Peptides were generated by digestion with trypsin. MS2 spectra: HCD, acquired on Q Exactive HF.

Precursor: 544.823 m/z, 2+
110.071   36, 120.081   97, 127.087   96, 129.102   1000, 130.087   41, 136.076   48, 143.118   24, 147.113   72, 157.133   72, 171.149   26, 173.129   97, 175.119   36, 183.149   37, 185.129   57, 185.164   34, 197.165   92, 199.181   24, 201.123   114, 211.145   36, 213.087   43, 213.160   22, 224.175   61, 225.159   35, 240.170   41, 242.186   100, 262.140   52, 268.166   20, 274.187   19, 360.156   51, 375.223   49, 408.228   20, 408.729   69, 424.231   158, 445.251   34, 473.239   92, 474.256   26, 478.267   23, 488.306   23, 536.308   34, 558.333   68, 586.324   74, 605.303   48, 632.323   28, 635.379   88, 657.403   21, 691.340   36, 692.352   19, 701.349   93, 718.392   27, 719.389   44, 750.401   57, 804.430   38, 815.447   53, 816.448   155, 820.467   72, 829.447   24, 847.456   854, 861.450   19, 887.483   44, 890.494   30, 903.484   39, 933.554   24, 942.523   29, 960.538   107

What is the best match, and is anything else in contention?
#1 KLPDFLLDK 99%

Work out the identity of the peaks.
129.102 is y1-H2O | 847.456 is y7 | 424.231 is y7^2 | 960.538 is y8 | 242.186 is b2 | 120.081 is immonium F | 701.349 is int(PDFLLD) | 473.239 is int(LPDF) | 635.379 is y5 | 586.324 is int(PDFLL) | 147.113 is y1 | 224.175 is b2-H2O | 750.401 is y6 | 262.140 is y2 | 360.156 is int(PDF) | 375.223 is y3 | 130.087 is y1-NH3 | 225.159 is b2-NH3 | 536.308 is precursor-NH3^2 | 942.523 is b8 | 829.447 is y7-H2O | 488.306 is y4

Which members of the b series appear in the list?
b2 and b8.

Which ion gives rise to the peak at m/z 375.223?
You are looking at y3 at m/z 375.223, which corresponds to the last 3 residues (LDK), charge 1+.